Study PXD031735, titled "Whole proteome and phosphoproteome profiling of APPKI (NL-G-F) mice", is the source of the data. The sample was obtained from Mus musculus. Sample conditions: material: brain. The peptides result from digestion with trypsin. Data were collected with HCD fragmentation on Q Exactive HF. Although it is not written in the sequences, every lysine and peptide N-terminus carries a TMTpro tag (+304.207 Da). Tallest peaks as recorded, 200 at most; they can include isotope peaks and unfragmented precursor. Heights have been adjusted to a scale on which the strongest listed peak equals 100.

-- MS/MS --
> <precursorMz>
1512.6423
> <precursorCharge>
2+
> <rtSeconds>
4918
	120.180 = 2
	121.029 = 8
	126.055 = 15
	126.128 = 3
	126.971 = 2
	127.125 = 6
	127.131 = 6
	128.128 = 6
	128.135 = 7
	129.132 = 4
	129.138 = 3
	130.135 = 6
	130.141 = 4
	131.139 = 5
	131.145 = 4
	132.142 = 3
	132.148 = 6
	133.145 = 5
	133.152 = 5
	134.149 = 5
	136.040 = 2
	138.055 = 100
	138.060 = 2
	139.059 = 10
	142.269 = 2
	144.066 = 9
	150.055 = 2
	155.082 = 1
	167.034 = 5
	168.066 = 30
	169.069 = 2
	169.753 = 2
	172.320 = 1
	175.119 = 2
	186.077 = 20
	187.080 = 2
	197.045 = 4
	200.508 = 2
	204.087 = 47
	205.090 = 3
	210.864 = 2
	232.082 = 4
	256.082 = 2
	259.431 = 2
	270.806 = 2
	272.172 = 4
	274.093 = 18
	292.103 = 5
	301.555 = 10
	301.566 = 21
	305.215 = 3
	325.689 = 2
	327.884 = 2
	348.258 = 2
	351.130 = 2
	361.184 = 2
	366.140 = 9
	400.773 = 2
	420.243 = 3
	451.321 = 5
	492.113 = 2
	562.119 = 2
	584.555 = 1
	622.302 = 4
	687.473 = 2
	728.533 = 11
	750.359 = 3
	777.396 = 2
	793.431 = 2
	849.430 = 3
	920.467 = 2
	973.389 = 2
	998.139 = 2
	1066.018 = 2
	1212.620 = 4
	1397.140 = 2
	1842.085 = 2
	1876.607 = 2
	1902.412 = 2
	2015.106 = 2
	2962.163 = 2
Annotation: 126.13 reporter ion | 127.13 reporter ion | 127.13 reporter ion | 128.13 reporter ion | 128.14 reporter ion | 129.13 reporter ion | 129.14 reporter ion | 130.14 reporter ion | 130.14 reporter ion | 131.14 reporter ion | 131.15 reporter ion | 132.14 reporter ion | 132.15 reporter ion | 133.15 reporter ion | 133.15 reporter ion | 134.15 reporter ion | 175.12 y1+ | 305.22 tag ion | 361.18 y3+ | 420.24 b1+ | 622.30 b3+ | 750.36 b4+ | 849.43 b5+ | 920.47 b6+ | 1212.62 y11+
Assignment: DSDQVAQS(ph)DGEES(ph)PAAEEQLLGER, 0.90
Modified residues: phosphorylation on S8 and phosphorylation on S13
Theoretical neutral mass: 3023.2607 Da
Error: +3.1 ppm
Share of listed intensity explained: 21%
Cleavages seen: 8 of 23
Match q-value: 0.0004
Species: Mus musculus
Observed mass: 3023.270 Da